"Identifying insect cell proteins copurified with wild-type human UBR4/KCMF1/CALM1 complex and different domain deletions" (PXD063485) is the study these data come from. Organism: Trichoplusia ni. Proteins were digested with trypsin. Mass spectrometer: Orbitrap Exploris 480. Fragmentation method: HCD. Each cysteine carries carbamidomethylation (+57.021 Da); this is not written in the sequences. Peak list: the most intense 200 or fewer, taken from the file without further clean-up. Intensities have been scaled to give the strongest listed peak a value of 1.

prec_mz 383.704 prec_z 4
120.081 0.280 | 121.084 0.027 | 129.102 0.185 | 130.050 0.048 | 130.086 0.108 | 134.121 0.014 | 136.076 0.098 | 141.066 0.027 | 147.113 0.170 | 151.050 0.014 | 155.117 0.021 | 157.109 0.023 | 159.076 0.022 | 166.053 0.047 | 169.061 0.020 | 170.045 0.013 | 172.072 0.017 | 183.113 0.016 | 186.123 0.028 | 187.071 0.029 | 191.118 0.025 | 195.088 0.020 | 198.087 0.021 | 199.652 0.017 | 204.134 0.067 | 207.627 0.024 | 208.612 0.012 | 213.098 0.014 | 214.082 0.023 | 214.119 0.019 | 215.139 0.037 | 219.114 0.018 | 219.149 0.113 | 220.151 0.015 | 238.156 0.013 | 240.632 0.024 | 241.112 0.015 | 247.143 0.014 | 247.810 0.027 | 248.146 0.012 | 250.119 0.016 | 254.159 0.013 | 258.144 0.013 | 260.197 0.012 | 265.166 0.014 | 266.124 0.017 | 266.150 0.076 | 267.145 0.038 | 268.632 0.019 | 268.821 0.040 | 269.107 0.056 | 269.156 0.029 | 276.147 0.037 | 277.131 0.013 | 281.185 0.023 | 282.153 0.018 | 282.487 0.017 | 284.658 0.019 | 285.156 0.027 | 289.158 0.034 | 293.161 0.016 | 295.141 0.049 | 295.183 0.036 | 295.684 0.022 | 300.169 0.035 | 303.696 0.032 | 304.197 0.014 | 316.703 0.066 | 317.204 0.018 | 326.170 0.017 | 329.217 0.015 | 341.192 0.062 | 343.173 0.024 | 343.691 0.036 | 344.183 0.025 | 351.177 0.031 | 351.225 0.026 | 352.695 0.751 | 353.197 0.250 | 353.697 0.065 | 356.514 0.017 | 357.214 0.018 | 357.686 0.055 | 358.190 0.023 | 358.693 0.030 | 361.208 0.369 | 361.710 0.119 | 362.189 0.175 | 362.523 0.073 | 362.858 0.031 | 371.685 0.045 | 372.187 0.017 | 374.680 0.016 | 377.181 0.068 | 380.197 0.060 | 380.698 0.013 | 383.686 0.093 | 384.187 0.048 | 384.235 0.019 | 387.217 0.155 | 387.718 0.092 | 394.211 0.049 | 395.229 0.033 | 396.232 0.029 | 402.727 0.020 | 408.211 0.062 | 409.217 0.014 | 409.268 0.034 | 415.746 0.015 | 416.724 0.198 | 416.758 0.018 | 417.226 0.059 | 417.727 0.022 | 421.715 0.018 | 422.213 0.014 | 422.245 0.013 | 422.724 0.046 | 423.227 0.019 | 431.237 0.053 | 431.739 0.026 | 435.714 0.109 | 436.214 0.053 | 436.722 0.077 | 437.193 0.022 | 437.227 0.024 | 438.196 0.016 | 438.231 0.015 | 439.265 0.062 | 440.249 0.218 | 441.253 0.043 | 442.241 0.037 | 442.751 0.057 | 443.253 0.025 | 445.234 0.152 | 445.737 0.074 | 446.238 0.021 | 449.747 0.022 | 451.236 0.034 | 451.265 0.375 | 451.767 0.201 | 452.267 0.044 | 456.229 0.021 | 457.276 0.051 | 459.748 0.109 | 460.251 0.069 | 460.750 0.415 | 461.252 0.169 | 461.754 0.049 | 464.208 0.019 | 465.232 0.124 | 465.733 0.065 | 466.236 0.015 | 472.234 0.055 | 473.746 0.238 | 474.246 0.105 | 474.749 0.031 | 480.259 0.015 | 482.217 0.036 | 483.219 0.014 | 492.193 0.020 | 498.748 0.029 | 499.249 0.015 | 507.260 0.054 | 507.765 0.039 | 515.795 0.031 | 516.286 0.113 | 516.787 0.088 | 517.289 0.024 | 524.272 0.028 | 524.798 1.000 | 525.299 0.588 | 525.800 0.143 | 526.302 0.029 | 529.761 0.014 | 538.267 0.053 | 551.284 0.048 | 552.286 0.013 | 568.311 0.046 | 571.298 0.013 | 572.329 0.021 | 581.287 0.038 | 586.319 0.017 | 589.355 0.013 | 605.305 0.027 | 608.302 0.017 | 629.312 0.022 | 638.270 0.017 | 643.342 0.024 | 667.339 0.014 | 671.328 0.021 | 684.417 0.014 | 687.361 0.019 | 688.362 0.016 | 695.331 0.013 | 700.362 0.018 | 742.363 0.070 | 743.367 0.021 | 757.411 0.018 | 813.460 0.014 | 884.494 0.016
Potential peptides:
- RRIYDQGGEQS(-h2o)LK (very likely)
Modified residues: dehydration on S11 | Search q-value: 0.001 | Source protein: DnaJ homolog subfamily A member 1 (LOC113500490, A0A7E5W8U8) | Protein's organism: Trichoplusia ni
Fragment matches:
129.102	y1-H2O
130.086	y1-NH3
136.076	immonium Y
147.113	y1
157.109	b2^2
260.197	y2
284.658	y5-H2O^2
295.183	b4^2
295.684	b4^2 iso1
329.217	y3
343.691	b5-H2O^2
344.183	b5-NH3^2
352.695	b5^2
353.197	b5^2 iso1
353.697	b5^2 iso2
408.211	b6-NH3^2
409.268	b3-NH3
416.724	b6^2
417.226	b6^2 iso1
417.727	b6^2 iso2
439.265	y4-H2O
440.249	y4-NH3
441.253	y4-NH3 iso1
445.234	b7^2
445.737	b7^2 iso1
446.238	b7^2 iso2
457.276	y4
465.232	b8-NH3^2
465.733	b8-NH3^2 iso1
466.236	b8-NH3^2 iso2
473.746	b8^2
474.246	b8^2 iso1
474.749	b8^2 iso2
529.761	b9-NH3^2
538.267	b9^2
568.311	y5-H2O
572.329	b4-NH3
586.319	y5
589.355	b4
643.342	y6
687.361	b5-NH3
688.362	b5-NH3 iso1
700.362	y7